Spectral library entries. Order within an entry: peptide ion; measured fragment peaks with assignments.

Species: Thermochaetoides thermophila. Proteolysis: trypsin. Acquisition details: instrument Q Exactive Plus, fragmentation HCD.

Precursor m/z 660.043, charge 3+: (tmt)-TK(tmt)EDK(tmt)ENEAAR
101.221 ... 2 | 101.277 ... 2 | 101.333 ... 2 |
101.388 ... 2 | 155.125 ... 4 | 156.122 ... 3 |
158.135 ... 7 | 159.132 ... 3 | 165.008 ... 2 |
165.092 ... 2 | 173.465 ... 14 | 175.118 ... 22 <y_1> |
176.159 ... 3 | 230.170 ... 12 <whole tag> | 248.179 ... 4 |
285.118 ... 2 | 317.192 ... 9 <y_3> | 338.144 ... 3 |
466.775 ... 10 <b_4++> | 523.792 ... 29 <y_7++> | 554.647 ... 3 |
560.279 ... 8 <y_5> | 568.996 ... 2 | 578.325 ... 3 |
578.660 ... 4 | 581.304 ... 7 <y_8++> | 601.661 ... 2 |
602.003 ... 5 | 607.339 ... 5 | 608.008 ... 7 |
636.348 ... 4 | 639.696 ... 2 | 640.031 ... 10 |
645.363 ... 7 | 645.828 ... 3 <y_9++> | 648.694 ... 5 |
654.039 ... 25 <parent-H2O+++> | 654.368 ... 51 <parent-NH3+++> | 709.925 ... 9 <b_6++> |
745.443 ... 3 | 766.947 ... 3 <b_7++> | 767.444 ... 3 <b_7++ M+1> |
817.469 ... 3 | 817.971 ... 4 | 824.447 ... 5 <y_10++> |
831.468 ... 18 <b_8++> | 832.948 ... 3 | 866.483 ... 4 |
866.987 ... 8 <b_9++> | 872.467 ... 2 | 874.981 ... 10 |
875.483 ... 12 | 880.982 ... 2 | 888.509 ... 2 |
889.004 ... 4 | 901.988 ... 10 | 902.493 ... 28 |
907.492 ... 2 | 910.497 ... 35 | 910.997 ... 100 |
913.110 ... 2 | 932.544 ... 19 <b_4> | 1046.574 ... 8 <y_7> |
1663.874 ... 3
Confidence: 99%

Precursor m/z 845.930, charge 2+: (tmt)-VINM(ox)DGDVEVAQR
173.466 ... 3 | 175.118 ... 5 <y_1> | 230.169 ... 9 <whole tag> |
248.180 ... 1 | 286.150 ... 2 <y_2-NH3> | 301.242 ... 6 <a_1> |
329.238 ... 11 <b_1> | 357.187 ... 1 <y_3-NH3> | 374.213 ... 1 <y_3> |
414.327 ... 2 <a_2> | 442.321 ... 6 <b_2> | 473.282 ... 4 <y_4> |
528.369 ... 4 <a_3> | 556.363 ... 3 <b_3> | 602.324 ... 1 <y_5> |
700.418 ... 3 | 701.392 ... 12 <y_6> | 754.428 ... 6 <b_5-CH4SO> |
777.924 ... 1 | 778.420 ... 4 | 804.930 ... 2 |
805.423 ... 5 | 813.434 ... 4 | 813.935 ... 100 <parent-CH4SO++> |
818.429 ... 2 <b_5> | 829.501 ... 2 | 836.929 ... 2 <parent-H2O++> |
837.426 ... 2 <parent-NH3++> | 838.422 ... 3 | 873.441 ... 13 <y_8> |
926.476 ... 8 <b_7-CH4SO> | 942.459 ... 2 | 988.467 ... 3 <y_9> |
990.473 ... 4 <b_7> | 1025.540 ... 2 <b_8-CH4SO> | 1071.506 ... 3 <y_10-CH4SO> |
1154.587 ... 5 <b_9-CH4SO> | 1185.547 ... 6 <y_11-CH4SO> | 1218.589 ... 2 <b_9> |
1249.540 ... 1 <y_11> | 1253.654 ... 2 <b_10-CH4SO> | 1298.629 ... 9 <y_12-CH4SO> |
1324.697 ... 2 <b_11-CH4SO> | 1362.627 ... 2 <y_12> | 1397.701 ... 2 |
1451.711 ... 1 | 1452.743 ... 1 <b_12-CH4SO> | 1468.738 ... 4 |
1469.733 ... 11 | 1533.733 ... 3
Confidence: 99%

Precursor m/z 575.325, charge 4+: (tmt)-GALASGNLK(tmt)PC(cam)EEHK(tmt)
110.071 ... 18 <imm(H)> | 173.467 ... 7 | 230.170 ... 61 <whole tag> |
248.180 ... 13 | 257.170 ... 23 <y_2++> | 258.090 ... 9 <int. PC(cam)> |
306.188 ... 7 | 312.685 ... 6 <y_3-H2O++> | 313.243 ... 6 |
321.691 ... 5 <y_3++> | 330.269 ... 8 | 358.228 ... 12 <b_2> |
376.275 ... 44 <y_1> | 386.258 ... 11 | 387.132 ... 8 <int. PC(cam)E> |
462.591 ... 5 <y_7+++> | 466.256 ... 12 | 471.312 ... 33 <b_3> |
471.348 ... 5 <int. LK(tmt)> | 505.748 ... 5 <y_6-H2O++> | 513.333 ... 37 <y_2> |
514.754 ... 35 <y_6++> | 516.174 ... 7 <int. PC(cam)EE> | 542.349 ... 38 <b_4> |
570.822 ... 13 <parent-H2O++++> | 571.071 ... 20 <parent-NH3++++> | 571.322 ... 15 <parent-NH3++++ M+1> |
585.390 ... 7 <int. NLK(tmt)> | 621.899 ... 16 | 627.386 ... 9 <b_9-NH3++> |
629.380 ... 14 <b_5> | 632.682 ... 7 | 635.395 ... 10 |
635.896 ... 100 <b_9++> | 642.369 ... 12 | 647.679 ... 7 |
648.396 ... 4 | 657.413 ... 9 | 686.402 ... 20 <b_6> |
693.383 ... 25 <y_7++> | 698.378 ... 5 | 714.060 ... 4 |
714.389 ... 16 | 729.444 ... 7 | 749.926 ... 10 <y_8++> |
753.407 ... 5 <y_4-H2O> | 763.416 ... 8 | 771.418 ... 11 <y_4> |
794.471 ... 11 | 800.444 ... 37 <b_7> | 806.949 ... 5 <y_9++> |
814.960 ... 6 | 828.959 ... 14 <b_12++> | 834.452 ... 6 |
835.459 ... 8 <y_10++> | 878.975 ... 9 <y_11++> | 879.477 ... 15 <y_11++ M+1> |
893.480 ... 23 <b_13++> | 913.535 ... 4 <b_8> | 914.483 ... 4 <y_12++> |
930.555 ... 9 | 931.449 ... 6 <y_5> | 1010.490 ... 5 <y_6-H2O> |
1028.501 ... 58 <y_6>
Confidence: 99%